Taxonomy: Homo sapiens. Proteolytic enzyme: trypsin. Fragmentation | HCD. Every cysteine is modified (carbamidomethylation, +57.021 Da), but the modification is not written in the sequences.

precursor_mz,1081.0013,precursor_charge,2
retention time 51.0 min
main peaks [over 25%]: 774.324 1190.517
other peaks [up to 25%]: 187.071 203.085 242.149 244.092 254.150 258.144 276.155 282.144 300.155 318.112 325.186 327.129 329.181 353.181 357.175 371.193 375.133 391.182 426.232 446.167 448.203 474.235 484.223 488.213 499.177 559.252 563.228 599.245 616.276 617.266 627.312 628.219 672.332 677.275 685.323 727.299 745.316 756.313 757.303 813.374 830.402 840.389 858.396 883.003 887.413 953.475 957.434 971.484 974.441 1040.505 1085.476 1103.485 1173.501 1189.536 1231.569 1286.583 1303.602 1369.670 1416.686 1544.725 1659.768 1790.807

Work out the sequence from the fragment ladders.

The neutral mass calculated from the precursor m/z 1081.0013 and charge 2+ is 2159.988 Da.

y series, reading in from the C-terminus, initial value water plus a proton (19.018):
y2 276.155: +257.137 = possibly E + K, or R + T (order not shown)
y3 391.182: +115.027 = D
y4 448.203: +57.021 = G
y5 563.228: +115.025 = D
y6 677.275: +114.047 = N
y7 774.324: +97.049 = P
y8 887.413: +113.089 = L/I
y9 974.441: +87.028 = S
y10 1103.485: +129.044 = possibly E
y11 1190.517: +87.032 = S
y12 1303.602: +113.085 = L/I
y13 1416.686: +113.084 = L/I
y14 1544.725: +128.039 = Q
y15 1659.768: +115.043 = D
y16 1790.807: +131.039 = M
MH+ minus the last y ion: 370.19 = a gap, not read here

b ladder, read from the N-terminal end, beginning with a proton (1.007):
b(n) 187.071: +186.064 = possibly W, or A + D, or E + G (order not shown)
b(n) 300.155: +113.084 = L/I
b(n) 371.193: +71.038 = A
b(n) 617.266: +246.073 = possibly D + M (order not shown)
b(n) 745.316: +128.050 = Q
b(n) 858.396: +113.080 = L/I
b(n) 971.484: +113.088 = L/I

Result: [186.064]LAMDQLLS[129.044]SLPNDGD[257.137], incomplete where a mass is shown. Mass does not tell L from I, so L stands for either.

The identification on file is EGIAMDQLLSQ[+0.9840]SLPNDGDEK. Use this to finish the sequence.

EG accounts for the 186.064 gap (calc. 186.064).
Q[+0.9840] accounts for the 129.044 gap (calc. 129.043).
EK accounts for the 257.137 gap (calc. 257.138).
Its calculated mass is 2159.989 Da, and the precursor gives 2159.988.

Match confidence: secure
Matched peaks: y(2) at 276.155, y(3) at 391.182, y(4) at 448.203, y(5) at 563.228, y(6) at 677.275, y(7) at 774.324, y(8) at 887.413, y(9) at 974.441, y(10) at 1103.485, y(11) at 1190.517, y(12) at 1303.602, y(13) at 1416.686, y(14) at 1544.725, y(15) at 1659.768, y(16) at 1790.807, b(2) at 187.071, b(3) at 300.155, b(4) at 371.193, b(6) at 617.266, b(7) at 745.316, b(8) at 858.396, b(9) at 971.484, y(2)-H2O at 258.144, y(7)-H2O at 756.313, y(7)-NH3 at 757.303, y(10)-H2O at 1085.476, y(11)-NH3 at 1173.501, y(12)-NH3 at 1286.583, b(3)-H2O at 282.144, b(4)-H2O at 353.181, b(5)-H2O at 484.223, b(6)-H2O at 599.245, b(7)-H2O at 727.299, b(8)-H2O at 840.389, b(9)-H2O at 953.475, b(10)-H2O at 1040.505, b(13)-H2O at 1369.670, a(8) at 830.402, int. AM at 203.085, int. QL at 242.149, int. DQ at 244.092, int. AMD at 318.112, int. LPN at 325.186, int. PND at 327.129, int. DQL at 357.175, int. MDQ at 375.133, int. AMDQ at 446.167, int. MDQL at 488.213, int. PNDGD at 499.177, int. PNDGDE at 628.219